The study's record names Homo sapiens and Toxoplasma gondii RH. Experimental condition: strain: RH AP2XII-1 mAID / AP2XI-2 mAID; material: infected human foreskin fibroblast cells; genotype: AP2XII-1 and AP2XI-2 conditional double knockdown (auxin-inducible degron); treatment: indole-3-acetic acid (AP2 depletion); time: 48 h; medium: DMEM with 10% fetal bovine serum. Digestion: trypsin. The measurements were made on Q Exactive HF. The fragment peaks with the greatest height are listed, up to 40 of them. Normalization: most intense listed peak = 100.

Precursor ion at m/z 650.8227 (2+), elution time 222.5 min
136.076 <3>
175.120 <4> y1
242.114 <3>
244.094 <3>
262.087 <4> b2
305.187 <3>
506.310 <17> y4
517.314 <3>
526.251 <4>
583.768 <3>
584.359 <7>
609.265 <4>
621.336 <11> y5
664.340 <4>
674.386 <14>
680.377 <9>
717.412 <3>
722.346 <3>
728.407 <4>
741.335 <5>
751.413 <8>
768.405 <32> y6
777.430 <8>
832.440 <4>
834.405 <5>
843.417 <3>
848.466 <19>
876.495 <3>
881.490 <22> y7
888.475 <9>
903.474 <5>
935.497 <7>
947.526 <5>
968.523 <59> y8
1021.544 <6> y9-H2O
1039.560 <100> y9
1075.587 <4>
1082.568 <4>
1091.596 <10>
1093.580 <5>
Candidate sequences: {"TC[+57.0215]ASLFDLAFR": "99%"}
Mods: carbamidomethylation on C2
Calculated mass: 1299.6282 Da
Species: Toxoplasma gondii
Neutral mass: 1299.631 Da
Stretches of unproven order: T1-C2, L8-F10